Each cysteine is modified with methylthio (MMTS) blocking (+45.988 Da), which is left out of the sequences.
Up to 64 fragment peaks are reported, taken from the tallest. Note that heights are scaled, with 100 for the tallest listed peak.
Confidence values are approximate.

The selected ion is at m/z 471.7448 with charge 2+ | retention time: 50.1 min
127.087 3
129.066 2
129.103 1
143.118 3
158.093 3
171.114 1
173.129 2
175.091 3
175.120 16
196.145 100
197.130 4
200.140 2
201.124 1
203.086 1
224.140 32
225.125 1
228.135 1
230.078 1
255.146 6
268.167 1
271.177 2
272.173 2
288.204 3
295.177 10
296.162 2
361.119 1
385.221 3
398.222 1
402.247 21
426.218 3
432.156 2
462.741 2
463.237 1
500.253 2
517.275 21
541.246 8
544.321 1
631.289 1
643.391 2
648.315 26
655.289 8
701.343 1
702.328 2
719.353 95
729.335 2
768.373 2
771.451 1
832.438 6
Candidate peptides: not identified
Precursor neutral mass: 941.475 Da

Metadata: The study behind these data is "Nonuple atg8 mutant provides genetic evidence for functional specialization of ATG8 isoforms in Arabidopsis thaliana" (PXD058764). Source species: Arabidopsis thaliana. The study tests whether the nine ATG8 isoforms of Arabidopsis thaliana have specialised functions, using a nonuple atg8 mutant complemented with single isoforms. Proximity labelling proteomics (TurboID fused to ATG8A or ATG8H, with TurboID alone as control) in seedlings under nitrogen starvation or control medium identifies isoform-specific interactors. Experimental condition: strain: Col-0; material: seedlings, 7-day-old; extract: streptavidin pull-down of biotinylated proteins, on-bead trypsin digest. Peptides were generated by digestion with trypsin. Instrument: Orbitrap Exploris 480; fragmentation: HCD.